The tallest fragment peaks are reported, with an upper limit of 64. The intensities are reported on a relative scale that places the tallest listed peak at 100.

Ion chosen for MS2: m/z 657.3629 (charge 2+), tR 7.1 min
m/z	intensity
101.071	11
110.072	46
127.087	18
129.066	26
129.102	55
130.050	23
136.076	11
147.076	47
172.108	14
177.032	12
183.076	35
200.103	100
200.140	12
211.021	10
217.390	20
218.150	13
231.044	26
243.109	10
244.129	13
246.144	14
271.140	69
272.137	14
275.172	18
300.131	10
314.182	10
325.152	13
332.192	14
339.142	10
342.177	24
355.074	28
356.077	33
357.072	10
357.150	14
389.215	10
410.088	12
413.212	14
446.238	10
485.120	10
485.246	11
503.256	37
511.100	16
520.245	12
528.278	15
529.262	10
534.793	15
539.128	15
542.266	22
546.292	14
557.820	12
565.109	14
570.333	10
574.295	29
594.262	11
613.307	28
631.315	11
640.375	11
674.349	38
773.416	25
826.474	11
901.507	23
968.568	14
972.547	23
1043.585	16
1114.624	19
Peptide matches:
#1 AQAAAKVGAKGDVQ	0.99
Modified residues: none; Monoisotopic mass: 1312.7099 Da; Precursor mass error: +1.0 ppm; Explained intensity: 49%; Protein match: Cytochrome b-c1 complex subunit 2, mitochondrial (HERILL_LOCUS4896, A0A7R8UJR1); Position in protein: 21-34; Taxon: Hermetia illucens; Observed mass: 1312.711 Da
Peak identities:
* 147.076 = y1
* 246.144 = y2
* 546.292 = y5
* 674.349 = y7
* 773.416 = y8
* 901.507 = y9
* 972.547 = y10
* 1043.585 = y11
* 1114.624 = y12
* 557.820 = y12++
* 200.103 = b2
* 271.140 = b3
* 342.177 = b4
* 413.212 = b5
* 640.375 = b7
* 534.793 = b12++
* 129.066 = y1-H2O
* 130.050 = y1-NH3
* 528.278 = y5-H2O
* 529.262 = y5-NH3
* 183.076 = b2-NH3
* 325.152 = b4-NH3
* 172.108 = a2
* 314.182 = a4
* 200.140 = int(AK)
* 101.071 = imm. Q

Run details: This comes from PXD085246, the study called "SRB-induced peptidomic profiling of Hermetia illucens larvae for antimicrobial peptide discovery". The sample is from Hermetia illucens. No protease was added before measurement. Instrument: Q Exactive HF-X, HCD.